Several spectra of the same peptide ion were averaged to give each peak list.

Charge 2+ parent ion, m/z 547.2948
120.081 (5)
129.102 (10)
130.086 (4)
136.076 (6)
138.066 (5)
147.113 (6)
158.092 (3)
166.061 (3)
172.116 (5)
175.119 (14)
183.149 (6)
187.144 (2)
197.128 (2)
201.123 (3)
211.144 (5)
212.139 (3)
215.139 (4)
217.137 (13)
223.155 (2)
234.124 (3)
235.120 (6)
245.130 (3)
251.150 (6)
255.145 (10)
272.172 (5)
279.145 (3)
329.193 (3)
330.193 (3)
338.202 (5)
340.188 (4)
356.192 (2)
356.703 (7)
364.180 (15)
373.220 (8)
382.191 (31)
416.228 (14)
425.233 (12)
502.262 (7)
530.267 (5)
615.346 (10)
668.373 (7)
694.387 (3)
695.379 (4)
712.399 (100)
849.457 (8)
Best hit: MLHPLETPR (0.99)
Monoisotopic mass: 1092.5750 Da; Bond coverage: 7 of 8; Protein match: Pyruvate dehydrogenase E1 component (aceE, P0AFG8); Position in protein: 777-785
Fragment matches: 175.119 y1, 272.172 y2, 373.220 y3, 502.262 y4, 615.346 y5, 712.399 y6, 356.703 y6²⁺, 849.457 y7, 425.233 y7²⁺, 245.130 b2, 382.191 b3, 158.092 y1-NH3, 255.145 y2-NH3, 356.192 y3-NH3, 694.387 y6-H2O, 695.379 y6-NH3, 416.228 y7-H2O²⁺, 364.180 b3-H2O, 217.137 a2, 183.149 int PL-CO, 211.144 int PL, 223.155 int LH-CO, 235.120 int HP, 251.150 int LH, 340.188 int PLE

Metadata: The sample is from Escherichia coli. Peptides were fragmented with HCD.